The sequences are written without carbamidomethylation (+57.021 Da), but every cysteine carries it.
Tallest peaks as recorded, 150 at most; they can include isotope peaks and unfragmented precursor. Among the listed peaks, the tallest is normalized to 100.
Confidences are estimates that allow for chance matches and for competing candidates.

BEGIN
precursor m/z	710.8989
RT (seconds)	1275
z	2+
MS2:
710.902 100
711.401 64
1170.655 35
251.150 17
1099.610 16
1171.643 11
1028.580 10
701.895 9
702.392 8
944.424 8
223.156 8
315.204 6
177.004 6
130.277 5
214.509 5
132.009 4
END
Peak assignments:
a2: 223.156
b2: 251.150
y3: 315.204
precursor-H2O 2+: 701.895
precursor-H2O 2+ M+1: 702.392
precursor 2+: 710.902
precursor 2+ M+1: 711.401
y11: 1028.580
y12: 1099.610
y13: 1170.655
Suggested sequence: HLAAGSTVALNAPAK
Posterior probability: 0.90
Not ruled out: none found
PTMs: none
Calculated mass: 1419.7834 Da
Mass error: -0.1 ppm
Intensity explained: 87%
Cleavages seen: 4 of 14
From protein: Penicillin-binding protein PbpB (pbpB1, A0A0D8FXR8)
Observed mass: 1419.783 Da

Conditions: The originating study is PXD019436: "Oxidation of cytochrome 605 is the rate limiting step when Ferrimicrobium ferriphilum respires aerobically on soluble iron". Derived from Ferrimicrobium acidiphilum DSM 19497. Conditions of this sample: strain: DSM 19497; material: cells. Protease used: trypsin. Spectra from Orbitrap Fusion, fragmentation method HCD.